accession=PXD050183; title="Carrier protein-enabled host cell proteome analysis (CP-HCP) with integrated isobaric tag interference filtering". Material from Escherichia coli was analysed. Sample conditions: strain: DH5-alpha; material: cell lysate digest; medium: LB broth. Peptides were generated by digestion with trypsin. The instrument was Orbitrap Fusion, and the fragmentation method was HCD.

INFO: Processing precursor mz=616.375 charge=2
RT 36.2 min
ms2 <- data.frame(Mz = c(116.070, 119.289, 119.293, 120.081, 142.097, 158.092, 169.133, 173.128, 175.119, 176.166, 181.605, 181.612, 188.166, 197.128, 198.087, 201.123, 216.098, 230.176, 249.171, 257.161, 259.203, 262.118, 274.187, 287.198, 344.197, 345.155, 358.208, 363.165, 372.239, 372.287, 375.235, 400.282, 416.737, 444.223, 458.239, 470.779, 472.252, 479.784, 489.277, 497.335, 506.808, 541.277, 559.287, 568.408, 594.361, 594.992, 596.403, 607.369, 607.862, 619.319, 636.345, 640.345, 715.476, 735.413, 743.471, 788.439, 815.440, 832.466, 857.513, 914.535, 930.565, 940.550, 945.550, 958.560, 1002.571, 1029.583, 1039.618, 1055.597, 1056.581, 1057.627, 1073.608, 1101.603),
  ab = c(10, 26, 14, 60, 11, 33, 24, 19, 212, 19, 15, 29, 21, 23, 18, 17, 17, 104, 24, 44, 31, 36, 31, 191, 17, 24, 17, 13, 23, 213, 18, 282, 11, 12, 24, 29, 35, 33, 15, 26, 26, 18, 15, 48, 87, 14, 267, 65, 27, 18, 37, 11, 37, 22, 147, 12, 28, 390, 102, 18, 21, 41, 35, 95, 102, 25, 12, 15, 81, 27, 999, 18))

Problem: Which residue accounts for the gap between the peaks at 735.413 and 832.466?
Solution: A residue mass of 97.053, that of proline (P), matches the observed gap of 97.053.

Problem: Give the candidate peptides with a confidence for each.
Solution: [TMT6plex]-GLPVFNTVR 99%

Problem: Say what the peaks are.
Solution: 832.466 = y7, 596.403 = b4, 175.119 = y1, 743.471 = b5, 857.513 = b6, 958.560 = b7, 607.369 = prec-H2O(2+), 120.081 = imm(F), 257.161 = y2-NH3, 940.550 = b7-H2O, 636.345 = y5, 262.118 = internal FN, 472.252 = y4-NH3, 945.550 = y8, 158.092 = y1-NH3, 274.187 = y2, 815.440 = y7-NH3, 607.862 = prec-NH3(2+), 1057.627 = b8, 458.239 = internal PVFN, 345.155 = internal FNT-H2O, 169.133 = internal PV-CO, 197.128 = internal PV, 735.413 = y6, 930.565 = a7, 173.128 = internal TV-CO, 198.087 = internal NT-H2O, 375.235 = y3, 619.319 = y5-NH3, 344.197 = internal PVF, 201.123 = internal TV, 358.208 = y3-NH3, 216.098 = internal NT, 559.287 = internal PVFNT, 489.277 = y4, 363.165 = internal FNT, 1039.618 = b8-H2O, 416.737 = y7(2+)

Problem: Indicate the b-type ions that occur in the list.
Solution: b4, b5, b6, b7 and b8.